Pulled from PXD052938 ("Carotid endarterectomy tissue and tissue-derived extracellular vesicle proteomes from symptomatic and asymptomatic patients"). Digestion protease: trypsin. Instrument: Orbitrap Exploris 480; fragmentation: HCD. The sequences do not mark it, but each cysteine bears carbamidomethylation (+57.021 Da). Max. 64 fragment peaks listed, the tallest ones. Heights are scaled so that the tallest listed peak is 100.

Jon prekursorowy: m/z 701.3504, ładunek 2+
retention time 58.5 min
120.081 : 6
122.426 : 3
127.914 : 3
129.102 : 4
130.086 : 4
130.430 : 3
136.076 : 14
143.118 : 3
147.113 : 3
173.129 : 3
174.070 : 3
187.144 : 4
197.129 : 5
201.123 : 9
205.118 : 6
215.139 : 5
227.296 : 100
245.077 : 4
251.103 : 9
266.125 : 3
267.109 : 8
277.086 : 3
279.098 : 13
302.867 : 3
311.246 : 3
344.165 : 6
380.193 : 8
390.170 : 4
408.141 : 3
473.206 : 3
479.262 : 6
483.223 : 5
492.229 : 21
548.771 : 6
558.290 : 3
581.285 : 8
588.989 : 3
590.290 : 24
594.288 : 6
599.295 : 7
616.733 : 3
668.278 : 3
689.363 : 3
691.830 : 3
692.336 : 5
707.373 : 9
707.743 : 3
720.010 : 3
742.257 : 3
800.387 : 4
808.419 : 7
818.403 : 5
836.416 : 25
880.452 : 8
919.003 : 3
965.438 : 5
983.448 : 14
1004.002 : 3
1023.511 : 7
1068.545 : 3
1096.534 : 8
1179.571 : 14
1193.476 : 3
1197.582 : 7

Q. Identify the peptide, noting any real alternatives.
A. EHIVDLEM[+15.9949]LTVS - almost certain

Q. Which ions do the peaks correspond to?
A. {"b7": 836.416, "b10-H2O^2": 590.290, "b8^2": 492.229, "b10-H2O": 1179.571, "b8": 983.448, "TV internal": 201.123, "b6": 707.373, "b2": 267.109, "b3": 380.193, "b9": 1096.534, "b10^2": 599.295, "b10": 1197.582, "y7": 808.419, "y2": 205.118, "b9^2": 548.771, "b4": 479.262, "b5": 594.288, "LT-H2O internal": 197.129, "b7-H2O": 818.403, "b8-H2O": 965.438, "b8-H2O^2": 483.223, "LT internal": 215.139, "LEM[+15.9949] internal": 390.170, "LT-CO internal": 187.144, "TV-CO internal": 173.129, "EM[+15.9949] internal": 277.086, "b6-H2O": 689.363, "a9": 1068.545}